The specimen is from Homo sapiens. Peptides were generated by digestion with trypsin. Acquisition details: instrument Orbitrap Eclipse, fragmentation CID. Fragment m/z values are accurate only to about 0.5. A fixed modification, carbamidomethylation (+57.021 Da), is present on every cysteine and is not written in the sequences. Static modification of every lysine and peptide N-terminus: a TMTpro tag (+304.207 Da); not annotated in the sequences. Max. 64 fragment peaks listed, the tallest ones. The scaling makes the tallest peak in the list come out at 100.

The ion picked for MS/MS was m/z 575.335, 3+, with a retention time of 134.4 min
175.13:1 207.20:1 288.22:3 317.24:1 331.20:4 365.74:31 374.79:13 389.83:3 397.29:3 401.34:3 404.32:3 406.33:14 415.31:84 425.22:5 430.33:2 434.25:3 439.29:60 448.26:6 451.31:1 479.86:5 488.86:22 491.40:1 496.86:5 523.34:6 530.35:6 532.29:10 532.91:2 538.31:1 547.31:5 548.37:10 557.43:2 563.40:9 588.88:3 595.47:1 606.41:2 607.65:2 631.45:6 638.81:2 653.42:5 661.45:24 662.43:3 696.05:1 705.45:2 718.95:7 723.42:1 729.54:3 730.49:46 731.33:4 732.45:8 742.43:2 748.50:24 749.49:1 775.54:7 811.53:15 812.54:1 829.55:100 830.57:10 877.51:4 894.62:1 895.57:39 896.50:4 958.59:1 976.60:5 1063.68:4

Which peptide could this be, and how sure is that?
VSGISFPTTELLR
Conf.: secure, 99%

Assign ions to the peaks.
{"y2": 288.22, "b5 2+": 374.79, "y3": 401.34, "b1": 404.32, "y7-H2O 2+": 406.33, "y7 2+": 415.31, "b6-H2O 2+": 439.29, "b6 2+": 448.26, "y8-H2O 2+": 479.86, "y8 2+": 488.86, "b7 2+": 496.86, "y9-H2O 2+": 523.34, "y9 2+": 532.29, "b8 2+": 547.31, "b3": 548.37, "y5": 631.45, "b10-H2O 2+": 653.42, "b4": 661.45, "b11 2+": 718.95, "b5-H2O": 730.49, "b5-H2O isotope": 731.33, "y6": 732.45, "b5": 748.50, "b5 isotope": 749.49, "b12 2+": 775.54, "y7-H2O": 811.53, "y7-H2O isotope": 812.54, "y7": 829.55, "y7 isotope": 830.57, "b6-H2O": 877.51, "b6": 895.57, "b6 isotope": 896.50, "y8": 976.60, "y9": 1063.68}

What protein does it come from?
Threonine--tRNA ligase, mitochondrial (TARS2, Q9BW92), residues 276 to 288.

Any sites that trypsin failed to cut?
None present.